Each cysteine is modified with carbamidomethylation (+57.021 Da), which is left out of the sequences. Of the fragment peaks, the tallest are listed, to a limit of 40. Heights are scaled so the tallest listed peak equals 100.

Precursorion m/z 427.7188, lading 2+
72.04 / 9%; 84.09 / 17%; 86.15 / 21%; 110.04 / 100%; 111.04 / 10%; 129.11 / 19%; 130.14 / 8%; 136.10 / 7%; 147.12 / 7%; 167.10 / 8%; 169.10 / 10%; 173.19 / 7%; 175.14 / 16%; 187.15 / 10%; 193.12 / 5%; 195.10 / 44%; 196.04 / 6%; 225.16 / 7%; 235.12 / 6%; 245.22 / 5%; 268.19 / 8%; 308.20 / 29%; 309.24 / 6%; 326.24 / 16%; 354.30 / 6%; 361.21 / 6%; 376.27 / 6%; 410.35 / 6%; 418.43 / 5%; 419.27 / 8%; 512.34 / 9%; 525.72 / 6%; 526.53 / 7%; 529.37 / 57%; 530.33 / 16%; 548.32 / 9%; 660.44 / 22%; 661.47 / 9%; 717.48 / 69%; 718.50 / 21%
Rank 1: HGMPAVSR
Assignment confidence: very high
Competing matches: none found
Mass error: +0.2 ppm; Explained intensity: 52%; Bond coverage: 5 of 7; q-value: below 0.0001; Protein's organism: Toxoplasma gondii; Neutral mass: 853.423 Da; Order not shown by the fragments: P4-A5, V6-S7
Assignments:
72.04	Imm-V
167.10	a2
175.14	y1
195.10	b2
245.22	y2-NH3
308.20	b3-H2O
326.24	b3
361.21	y3
512.34	y5-NH3
529.37	y5
530.33	y5 13C
660.44	y6
661.47	y6 13C
717.48	y7
718.50	y7 13C

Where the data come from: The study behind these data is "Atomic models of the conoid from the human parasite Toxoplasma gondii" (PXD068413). Taxon: Toxoplasma gondii. Proteolysis: trypsin. The instrument used was Orbitrap Eclipse. Low-resolution MS/MS; allow 0.5 m/z on fragment masses.